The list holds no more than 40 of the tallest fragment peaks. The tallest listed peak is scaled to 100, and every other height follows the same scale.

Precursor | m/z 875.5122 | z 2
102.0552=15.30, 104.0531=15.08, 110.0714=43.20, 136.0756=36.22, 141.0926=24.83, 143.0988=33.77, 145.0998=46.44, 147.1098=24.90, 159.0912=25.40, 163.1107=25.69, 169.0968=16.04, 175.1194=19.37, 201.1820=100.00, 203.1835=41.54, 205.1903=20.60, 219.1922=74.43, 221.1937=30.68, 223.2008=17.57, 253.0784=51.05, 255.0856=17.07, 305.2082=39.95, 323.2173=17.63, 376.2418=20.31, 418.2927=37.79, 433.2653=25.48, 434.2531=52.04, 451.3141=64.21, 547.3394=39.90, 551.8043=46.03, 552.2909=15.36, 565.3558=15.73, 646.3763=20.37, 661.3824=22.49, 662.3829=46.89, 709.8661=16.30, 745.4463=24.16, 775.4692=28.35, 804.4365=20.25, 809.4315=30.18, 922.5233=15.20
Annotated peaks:
y_1 +K(+304.21)	451.3141
b_1 +(+304.21)-E	434.2531
b_2 +I	547.3394
b_4 +FD	809.4315
b_5 +L	922.5233
immonium E	102.0552
immonium Y	136.0756
Possible peptides:
  (+304.21)-EIFDLYLTK(+304.21) - 99%
Modifications: an iTRAQ 8-plex tag on the N-terminus and an iTRAQ 8-plex tag on K9
Molecular formula: C69[13C]14H132N16[15N]2O22
Calculated monoisotopic mass: 1749.0174 Da
Bond coverage: 5 of 8
Protein: T-complex protein 1 subunit theta (C7M84_009137, A0A3R7QPD2)
Location: 496-504
Protein's organism: Penaeus vannamei
Neutral mass: 1749.010 Da
Order not shown by the fragments: F3-D4, Y6-T8

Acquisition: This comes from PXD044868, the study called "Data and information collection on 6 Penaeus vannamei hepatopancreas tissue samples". Sample from Penaeus vannamei. Sample conditions: material: hepatopancreas; treatment: white spot syndrome virus infection; time: 12 h post infection. The sample was digested using trypsin. Note that the instrument was Q Exactive HF.